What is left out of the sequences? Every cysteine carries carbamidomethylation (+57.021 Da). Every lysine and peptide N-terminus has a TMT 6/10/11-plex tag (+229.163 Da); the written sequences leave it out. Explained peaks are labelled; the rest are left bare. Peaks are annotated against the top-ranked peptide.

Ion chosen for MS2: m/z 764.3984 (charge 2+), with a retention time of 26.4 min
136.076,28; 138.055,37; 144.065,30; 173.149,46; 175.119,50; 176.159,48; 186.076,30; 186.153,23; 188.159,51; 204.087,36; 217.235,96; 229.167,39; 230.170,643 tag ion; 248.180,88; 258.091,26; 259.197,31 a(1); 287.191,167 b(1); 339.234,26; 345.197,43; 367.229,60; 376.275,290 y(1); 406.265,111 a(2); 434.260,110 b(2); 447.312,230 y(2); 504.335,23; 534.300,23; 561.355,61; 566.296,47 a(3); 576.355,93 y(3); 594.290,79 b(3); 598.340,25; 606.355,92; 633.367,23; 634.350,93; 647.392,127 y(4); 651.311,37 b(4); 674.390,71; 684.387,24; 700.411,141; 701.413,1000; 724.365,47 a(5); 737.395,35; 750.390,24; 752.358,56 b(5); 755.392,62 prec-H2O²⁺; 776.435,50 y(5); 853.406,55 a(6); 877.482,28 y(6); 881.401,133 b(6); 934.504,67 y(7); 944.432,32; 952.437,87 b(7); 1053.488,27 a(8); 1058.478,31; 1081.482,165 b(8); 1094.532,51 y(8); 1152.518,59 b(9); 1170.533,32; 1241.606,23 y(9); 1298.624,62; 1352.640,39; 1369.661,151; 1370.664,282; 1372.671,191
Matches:
1) GFCGTEAEAK: 99%
Matched intensity: 47%; Bonds covered: 9 of 9; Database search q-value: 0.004; Protein: Calmodulin-like protein 3 (A0A565DC68); Protein positions: 111-120; Neutral mass: 1526.782 Da

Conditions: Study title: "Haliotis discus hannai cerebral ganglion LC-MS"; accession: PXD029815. Sample from Haliotis discus hannai. Experimental condition: run type: fraction series; material: cerebral ganglion; time of day: 00:00 (group D) and 12:00 (group L) mixed in TMT set. Proteins were subjected to digestion with trypsin. Instrument: LTQ FT, HCD.